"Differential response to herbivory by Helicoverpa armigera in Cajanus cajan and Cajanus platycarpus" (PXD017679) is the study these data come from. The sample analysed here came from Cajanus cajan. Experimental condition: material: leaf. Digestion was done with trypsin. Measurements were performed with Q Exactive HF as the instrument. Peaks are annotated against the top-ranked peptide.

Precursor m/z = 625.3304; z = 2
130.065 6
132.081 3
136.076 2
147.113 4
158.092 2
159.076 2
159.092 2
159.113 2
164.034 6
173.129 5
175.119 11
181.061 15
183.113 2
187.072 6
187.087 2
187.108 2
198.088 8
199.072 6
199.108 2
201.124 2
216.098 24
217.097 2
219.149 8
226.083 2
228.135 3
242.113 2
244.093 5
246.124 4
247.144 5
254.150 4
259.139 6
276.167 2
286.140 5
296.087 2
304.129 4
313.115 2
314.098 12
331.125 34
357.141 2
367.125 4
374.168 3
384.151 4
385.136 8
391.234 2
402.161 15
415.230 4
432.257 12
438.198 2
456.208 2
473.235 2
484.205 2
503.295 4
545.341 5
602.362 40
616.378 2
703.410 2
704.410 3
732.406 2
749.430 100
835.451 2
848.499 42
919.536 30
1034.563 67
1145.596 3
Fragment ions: y1 = 175.119; y2 = 276.167; y4 = 432.257; y5 = 545.341; y6 = 602.362; y7 = 749.430; y8 = 848.499; y9 = 919.536; y10 = 1034.563; b2 = 216.098; b3 = 331.125; b4 = 402.161; y1-NH3 = 158.092; y2-NH3 = 259.139; y4-NH3 = 415.230; y7-NH3 = 732.406; y11-NH3 = 1145.596; b2-H2O = 198.088; b2-NH3 = 199.072; b3-H2O = 313.115; b3-NH3 = 314.098; b4-H2O = 384.151; b4-NH3 = 385.136; b5-NH3 = 484.205; a4 = 374.168; internal DA-CO = 159.076; internal VT-CO = 173.129; internal VT-H2O = 183.113; internal DA = 187.072; internal VT = 201.124; internal VF-CO = 219.149; internal GLG = 228.135; internal QD = 244.093; internal VF = 247.144; internal DAV = 286.140
Best hit: SQDAVFGLGVTR
Estimated probability: 99%
Calculated monoisotopic mass: 1248.6463 Da
Mass error: -0.0 ppm
Bond coverage: 9 of 11
Organism: Cajanus cajan
Observed mass: 1248.646 Da
Order not fixed by the main ion series: S1-Q2, G9-V10